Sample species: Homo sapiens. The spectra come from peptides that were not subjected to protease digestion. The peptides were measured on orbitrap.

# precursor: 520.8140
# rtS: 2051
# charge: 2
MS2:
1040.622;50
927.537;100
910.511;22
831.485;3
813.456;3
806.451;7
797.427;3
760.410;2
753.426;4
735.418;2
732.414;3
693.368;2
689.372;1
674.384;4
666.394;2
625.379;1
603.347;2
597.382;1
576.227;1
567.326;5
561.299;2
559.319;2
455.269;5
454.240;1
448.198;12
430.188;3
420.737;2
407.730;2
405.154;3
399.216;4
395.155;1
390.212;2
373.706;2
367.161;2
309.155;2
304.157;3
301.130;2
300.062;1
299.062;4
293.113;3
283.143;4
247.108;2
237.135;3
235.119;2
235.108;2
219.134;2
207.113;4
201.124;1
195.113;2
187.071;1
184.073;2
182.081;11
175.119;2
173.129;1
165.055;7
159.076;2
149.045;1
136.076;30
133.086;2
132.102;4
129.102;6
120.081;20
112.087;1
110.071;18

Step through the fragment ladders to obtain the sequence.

At charge 2+, a precursor m/z of 520.8140 gives a neutral mass of 1039.613 Da.

y ions in order from the C-terminus, measured from water plus a proton (19.018):
y1 132.102: +113.084 = L/I
y ion 603.347: +471.245 = an open gap
y ion 674.384: +71.037 = A
y ion 927.537: +253.153 = possibly P + R (order not shown)
MH+ minus the last y ion: 113.08 = L/I

Here is the b series, read from the N-terminus and starting from a proton (1.007):
b ion 567.326: +566.319 = an open gap
b ion 666.394: +99.068 = V
b ion 753.426: +87.032 = S
The whole peptide (MH+ - H2O) lies 269.18 above the last b ion, matching possibly L/I + R (order not shown)

Given the precursor mass, the b ion at 567.326 and the y ion at 603.347 break bonds that are 129.05 apart: E
Given the precursor mass, the b ion at 753.426 and the y ion at 132.102 break bonds that are 156.10 apart: R

Partial sequence: L[gap 253.153]AEVSRL. Mass does not tell L from I, so L stands for either.

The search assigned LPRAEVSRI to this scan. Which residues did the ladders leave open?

PR accounts for the 253.153 gap (calc. 253.154).
Whole peptide: calculated 1039.614 Da, measured 1039.613.

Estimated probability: 0.99
Assignments:
927.54: y8
1040.62: precursor
910.51: y8-NH3
455.27: b8++
567.33: b5
132.10: y1
674.38: y6
753.43: b7
813.46: y7-NH3
666.39: b6
735.42: b7-H2O
603.35: y5
112.09: imm(R-NH3)
454.24: int PRAE
Probably mixed in: AYIQRGAVY (2+), giving y1 182.08, b2 235.11, b6 689.37, y6 693.37, b7 760.41, y7 806.45